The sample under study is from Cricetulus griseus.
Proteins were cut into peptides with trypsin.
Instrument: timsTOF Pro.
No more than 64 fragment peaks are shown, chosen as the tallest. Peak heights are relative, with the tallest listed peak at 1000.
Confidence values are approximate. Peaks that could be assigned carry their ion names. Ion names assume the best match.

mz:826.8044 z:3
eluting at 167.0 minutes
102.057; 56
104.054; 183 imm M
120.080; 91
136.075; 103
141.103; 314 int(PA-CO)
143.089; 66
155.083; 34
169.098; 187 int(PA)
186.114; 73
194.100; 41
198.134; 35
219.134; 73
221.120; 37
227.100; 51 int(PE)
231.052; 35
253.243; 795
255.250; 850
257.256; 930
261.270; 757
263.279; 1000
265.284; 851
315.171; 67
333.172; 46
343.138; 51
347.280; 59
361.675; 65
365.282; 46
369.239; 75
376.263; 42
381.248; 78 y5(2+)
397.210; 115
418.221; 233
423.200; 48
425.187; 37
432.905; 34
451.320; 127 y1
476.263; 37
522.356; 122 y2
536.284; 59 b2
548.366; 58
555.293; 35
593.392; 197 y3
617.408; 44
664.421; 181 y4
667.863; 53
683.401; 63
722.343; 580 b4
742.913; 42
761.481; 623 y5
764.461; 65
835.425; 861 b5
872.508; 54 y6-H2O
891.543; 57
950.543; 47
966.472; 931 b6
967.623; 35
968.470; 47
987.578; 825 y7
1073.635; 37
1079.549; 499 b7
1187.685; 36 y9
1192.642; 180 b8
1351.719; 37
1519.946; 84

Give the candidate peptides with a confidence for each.
1) [+304.2071]-AC[+57.0215]EGLMLLVSLPEPAAAK[+304.2071], 0.99

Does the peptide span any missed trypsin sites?
No missed cleavages.

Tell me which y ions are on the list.
y1, y2, y3, y4, y5, y7 and y9.

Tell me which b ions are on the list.
b2, b4, b5, b6, b7 and b8.

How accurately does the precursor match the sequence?
Calculated m/z: 826.8034; error: +1.2 ppm.